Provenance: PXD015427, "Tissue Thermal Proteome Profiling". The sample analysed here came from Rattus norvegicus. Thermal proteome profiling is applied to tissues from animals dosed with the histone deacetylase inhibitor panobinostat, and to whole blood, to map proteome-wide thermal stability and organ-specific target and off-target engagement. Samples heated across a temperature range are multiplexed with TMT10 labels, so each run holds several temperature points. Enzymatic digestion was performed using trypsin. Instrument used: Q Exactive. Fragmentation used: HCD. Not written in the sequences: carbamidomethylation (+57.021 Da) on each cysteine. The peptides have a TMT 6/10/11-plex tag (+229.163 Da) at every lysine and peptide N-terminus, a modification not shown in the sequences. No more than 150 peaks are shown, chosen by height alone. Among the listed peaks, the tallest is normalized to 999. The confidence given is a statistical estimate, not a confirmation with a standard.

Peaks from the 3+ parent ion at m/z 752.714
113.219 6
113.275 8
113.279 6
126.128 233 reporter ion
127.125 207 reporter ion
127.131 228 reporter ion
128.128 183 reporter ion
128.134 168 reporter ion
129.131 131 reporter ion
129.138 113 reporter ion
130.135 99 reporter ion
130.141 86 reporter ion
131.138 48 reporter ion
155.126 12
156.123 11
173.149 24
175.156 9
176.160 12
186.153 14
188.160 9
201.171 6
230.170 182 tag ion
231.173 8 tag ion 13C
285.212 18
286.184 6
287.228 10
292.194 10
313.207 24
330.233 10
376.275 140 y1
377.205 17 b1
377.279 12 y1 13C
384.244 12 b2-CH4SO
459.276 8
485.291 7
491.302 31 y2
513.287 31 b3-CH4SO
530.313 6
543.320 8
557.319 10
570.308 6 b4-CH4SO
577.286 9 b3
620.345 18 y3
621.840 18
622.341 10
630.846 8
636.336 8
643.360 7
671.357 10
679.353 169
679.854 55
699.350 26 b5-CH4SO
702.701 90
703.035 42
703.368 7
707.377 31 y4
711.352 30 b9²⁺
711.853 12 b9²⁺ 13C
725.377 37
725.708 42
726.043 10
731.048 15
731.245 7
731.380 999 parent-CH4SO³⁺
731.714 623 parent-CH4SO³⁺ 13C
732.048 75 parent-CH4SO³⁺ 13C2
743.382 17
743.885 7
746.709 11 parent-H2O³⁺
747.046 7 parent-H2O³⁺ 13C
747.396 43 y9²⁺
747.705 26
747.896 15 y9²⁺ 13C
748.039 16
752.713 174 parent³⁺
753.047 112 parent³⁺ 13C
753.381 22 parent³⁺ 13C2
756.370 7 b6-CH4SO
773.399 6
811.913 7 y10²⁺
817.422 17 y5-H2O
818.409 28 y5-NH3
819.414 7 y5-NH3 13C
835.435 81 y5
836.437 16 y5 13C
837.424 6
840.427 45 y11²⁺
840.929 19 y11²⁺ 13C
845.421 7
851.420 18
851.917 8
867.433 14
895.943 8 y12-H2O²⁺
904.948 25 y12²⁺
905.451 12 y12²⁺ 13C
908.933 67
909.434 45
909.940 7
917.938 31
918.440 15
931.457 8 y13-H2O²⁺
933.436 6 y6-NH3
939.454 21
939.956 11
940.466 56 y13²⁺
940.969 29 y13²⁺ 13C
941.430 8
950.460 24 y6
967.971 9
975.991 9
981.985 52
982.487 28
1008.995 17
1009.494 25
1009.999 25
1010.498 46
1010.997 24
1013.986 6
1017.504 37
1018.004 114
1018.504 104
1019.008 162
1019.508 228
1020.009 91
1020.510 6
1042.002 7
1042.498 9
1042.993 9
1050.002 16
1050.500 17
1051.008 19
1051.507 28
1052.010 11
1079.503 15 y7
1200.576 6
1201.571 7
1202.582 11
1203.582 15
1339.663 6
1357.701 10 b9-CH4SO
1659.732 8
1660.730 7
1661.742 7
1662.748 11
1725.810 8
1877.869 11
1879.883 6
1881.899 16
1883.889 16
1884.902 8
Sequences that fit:
1. M[Oxidation]AEGEGKEDQSEDK (confidence 0.99)
PTMs: oxidation on M1
Elemental formula: C84[13C]12H157N20[15N]3O36S
Calculated monoisotopic mass: 2255.1196 Da
Cleavages seen: 12 of 13
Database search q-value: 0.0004
Source protein: Transforming growth factor beta-1-induced transcript 1 protein (Tgfb1i1, Q99PD6)
Location: 120-133
Precursor neutral mass: 2255.120 Da